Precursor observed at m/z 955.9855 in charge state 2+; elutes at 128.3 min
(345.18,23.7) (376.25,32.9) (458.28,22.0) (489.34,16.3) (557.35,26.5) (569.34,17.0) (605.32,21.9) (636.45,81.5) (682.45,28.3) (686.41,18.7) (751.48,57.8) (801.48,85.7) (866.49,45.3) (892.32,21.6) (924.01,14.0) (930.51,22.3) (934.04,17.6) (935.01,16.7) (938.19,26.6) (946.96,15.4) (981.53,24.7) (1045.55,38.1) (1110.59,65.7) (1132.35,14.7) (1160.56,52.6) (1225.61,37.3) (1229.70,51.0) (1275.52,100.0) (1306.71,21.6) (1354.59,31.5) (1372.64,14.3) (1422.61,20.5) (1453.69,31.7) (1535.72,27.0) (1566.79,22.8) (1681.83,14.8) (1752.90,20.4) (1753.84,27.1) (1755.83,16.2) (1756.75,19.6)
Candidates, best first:
  (+229.16)-DIVEDEDDDFLK(+229.16) - 99%
Molecular formula: C78[13C]8H133N15[15N]2O31
Precursor error: +0.1 ppm
Intensity explained: 71%
Species: Homo sapiens
Neutral mass: 1909.956 Da
Residues the ladder does not order: none
Peak assignments:
(345.18,23.7) [b1] (376.25,32.9) [y1] (458.28,22.0) [b2] (489.34,16.3) [y2] (557.35,26.5) [b3] (569.34,17.0) [?] (605.32,21.9) [?] (636.45,81.5) [y3] (682.45,28.3) [?] (686.41,18.7) [b4] (751.48,57.8) [y4] (801.48,85.7) [b5] (866.49,45.3) [y5] (892.32,21.6) [?] (924.01,14.0) [?] (930.51,22.3) [b6] (934.04,17.6) [?] (935.01,16.7) [?] (938.19,26.6) [?] (946.96,15.4) [precursor-H2O++] (981.53,24.7) [y6] (1045.55,38.1) [b7] (1110.59,65.7) [y7] (1132.35,14.7) [?] (1160.56,52.6) [b8] (1225.61,37.3) [y8] (1229.70,51.0) [?] (1275.52,100.0) [b9] (1306.71,21.6) [?] (1354.59,31.5) [y9] (1372.64,14.3) [?] (1422.61,20.5) [b10] (1453.69,31.7) [y10] (1535.72,27.0) [b11] (1566.79,22.8) [y11] (1681.83,14.8) [?] (1752.90,20.4) [?] (1753.84,27.1) [?] (1755.83,16.2) [?] (1756.75,19.6) [?]

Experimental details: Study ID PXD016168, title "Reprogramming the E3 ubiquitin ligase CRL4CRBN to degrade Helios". The sample was obtained from Homo sapiens. Sample details: run type: fraction series; strain: Jurkat; material: cells; health: T-cell acute lymphoblastic leukemia cell line; time: 4 hours; tmt channels: vehicle (DMSO) x3, ALV1 1 µM, ALV2 1 µM; fraction: 7. Protein digestion was performed with trypsin. The measurements used Orbitrap Fusion Lumos as the mass spectrometer and CID for fragmentation. Fragment m/z values are accurate only to about 0.5.